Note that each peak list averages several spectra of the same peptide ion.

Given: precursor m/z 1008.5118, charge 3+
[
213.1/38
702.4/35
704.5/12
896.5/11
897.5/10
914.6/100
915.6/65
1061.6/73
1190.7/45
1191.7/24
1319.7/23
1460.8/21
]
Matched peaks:
702.4 y6
914.6 y8
1061.6 y9
1190.7 y10
1460.8 y13
213.1 b2
896.5 y8-H2O
915.6 y8 13C
1191.7 y10 13C
Interpretation: VIVSEAGASVYSASELAAQEFPDLDVSLR
Reliability: low, 60%

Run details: Sampled organism(s): Escherichia coli. Fragmentation: HCD. MS2 resolution: low (0.5 m/z tolerance).